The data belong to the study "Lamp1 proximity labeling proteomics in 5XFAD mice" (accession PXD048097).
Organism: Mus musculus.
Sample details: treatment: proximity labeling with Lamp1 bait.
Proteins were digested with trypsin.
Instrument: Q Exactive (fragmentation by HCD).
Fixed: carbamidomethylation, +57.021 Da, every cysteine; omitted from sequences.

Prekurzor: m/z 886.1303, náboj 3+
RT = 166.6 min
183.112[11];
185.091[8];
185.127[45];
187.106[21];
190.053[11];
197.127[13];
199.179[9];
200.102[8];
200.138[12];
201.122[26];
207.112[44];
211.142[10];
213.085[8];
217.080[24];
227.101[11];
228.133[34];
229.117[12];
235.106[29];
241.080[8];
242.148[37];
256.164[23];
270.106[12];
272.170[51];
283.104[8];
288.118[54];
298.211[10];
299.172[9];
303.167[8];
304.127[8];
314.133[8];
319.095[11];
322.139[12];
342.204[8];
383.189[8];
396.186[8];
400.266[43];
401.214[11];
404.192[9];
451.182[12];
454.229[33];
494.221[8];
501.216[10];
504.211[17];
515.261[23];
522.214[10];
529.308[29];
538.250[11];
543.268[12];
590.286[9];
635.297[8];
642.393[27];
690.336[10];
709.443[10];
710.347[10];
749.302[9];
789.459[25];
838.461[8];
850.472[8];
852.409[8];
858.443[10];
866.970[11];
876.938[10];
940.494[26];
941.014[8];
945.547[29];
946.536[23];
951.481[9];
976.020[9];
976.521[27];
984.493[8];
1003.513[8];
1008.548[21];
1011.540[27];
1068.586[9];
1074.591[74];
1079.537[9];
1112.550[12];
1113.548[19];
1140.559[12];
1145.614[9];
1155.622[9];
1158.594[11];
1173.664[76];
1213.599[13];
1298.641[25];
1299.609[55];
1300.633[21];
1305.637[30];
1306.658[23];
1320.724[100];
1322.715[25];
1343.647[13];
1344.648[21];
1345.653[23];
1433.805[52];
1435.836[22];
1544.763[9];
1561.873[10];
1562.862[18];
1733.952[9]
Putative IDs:
1. AYSEALAAFGNGALFVEK[Formyl]FIEKPR: very likely, 90%
Molecular formula: C124H186N30O35
Error: -0.2 ppm
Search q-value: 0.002
Measured neutral mass: 2655.369 Da
Peak assignments: 207.112 is a2, 235.106 is b2, 242.148 is internal-GAL, 256.164 is internal-ALA, 270.106 is internal-SEA-H2O, 272.170 is y2, 288.118 is internal-SEA, 304.127 is b3-H2O, 322.139 is b3, 400.266 is y3, 451.182 is b4, 494.221 is a5, 504.211 is b5-H2O, 522.214 is b5, 529.308 is y4, 635.297 is b6, 642.393 is y5, 789.459 is y6, 838.461 is y14^2+, 866.970 is y15^2+, 940.494 is y16^2+, 945.547 is y7, 976.020 is y17^2+, 1011.540 is y18^2+, 1074.591 is y8, 1173.664 is y9, 1320.724 is y10, 1433.805 is y11, 1561.873 is y13